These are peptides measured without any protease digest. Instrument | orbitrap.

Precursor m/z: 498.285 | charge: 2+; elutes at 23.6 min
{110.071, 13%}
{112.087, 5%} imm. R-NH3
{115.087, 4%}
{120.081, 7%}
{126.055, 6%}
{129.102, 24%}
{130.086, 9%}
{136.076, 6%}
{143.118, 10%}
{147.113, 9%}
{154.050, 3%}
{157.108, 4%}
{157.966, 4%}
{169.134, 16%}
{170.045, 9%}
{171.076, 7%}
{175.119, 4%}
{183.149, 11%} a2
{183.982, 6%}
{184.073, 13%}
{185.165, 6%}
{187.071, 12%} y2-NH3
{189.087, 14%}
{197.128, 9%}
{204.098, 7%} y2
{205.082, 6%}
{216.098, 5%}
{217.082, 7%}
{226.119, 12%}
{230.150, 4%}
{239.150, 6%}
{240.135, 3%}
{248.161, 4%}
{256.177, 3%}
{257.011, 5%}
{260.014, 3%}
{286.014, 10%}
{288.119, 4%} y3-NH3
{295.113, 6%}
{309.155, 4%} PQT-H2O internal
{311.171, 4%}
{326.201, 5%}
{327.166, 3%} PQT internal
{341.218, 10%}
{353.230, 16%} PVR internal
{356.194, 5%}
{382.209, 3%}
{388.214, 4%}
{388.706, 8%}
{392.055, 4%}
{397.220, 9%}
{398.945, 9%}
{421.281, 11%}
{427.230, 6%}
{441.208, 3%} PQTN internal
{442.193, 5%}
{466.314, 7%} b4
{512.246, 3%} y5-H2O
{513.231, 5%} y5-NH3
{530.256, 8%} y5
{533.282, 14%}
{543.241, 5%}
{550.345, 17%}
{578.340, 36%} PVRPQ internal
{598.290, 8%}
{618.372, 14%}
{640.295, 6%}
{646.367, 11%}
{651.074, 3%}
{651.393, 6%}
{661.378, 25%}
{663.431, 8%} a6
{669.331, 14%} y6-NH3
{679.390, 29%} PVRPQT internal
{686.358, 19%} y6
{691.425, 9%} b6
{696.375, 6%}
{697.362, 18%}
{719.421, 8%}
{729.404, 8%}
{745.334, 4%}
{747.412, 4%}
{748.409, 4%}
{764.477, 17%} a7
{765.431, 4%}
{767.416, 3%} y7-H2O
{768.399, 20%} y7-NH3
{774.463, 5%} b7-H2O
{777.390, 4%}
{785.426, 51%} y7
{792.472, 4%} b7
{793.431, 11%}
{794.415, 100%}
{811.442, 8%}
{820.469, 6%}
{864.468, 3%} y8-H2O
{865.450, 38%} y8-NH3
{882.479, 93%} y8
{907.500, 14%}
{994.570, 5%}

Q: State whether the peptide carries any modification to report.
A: Modifications to report: none.

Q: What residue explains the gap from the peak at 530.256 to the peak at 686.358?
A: Observed 156.102, residue mass 156.101, matched to arginine (R).

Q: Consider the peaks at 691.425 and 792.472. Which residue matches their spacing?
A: The residue mass of threonine (T) is 101.048, which matches the gap of 101.047.

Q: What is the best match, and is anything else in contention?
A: LPVRPQTNA
Match probability: 99%
Other possibilities: none in contention

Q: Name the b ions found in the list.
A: b4, b6 and b7.

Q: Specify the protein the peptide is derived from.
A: Clathrin interactor 1 (CLINT1, Q14677), residues 535 to 543.

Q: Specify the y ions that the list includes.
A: y2, y5, y6, y7 and y8.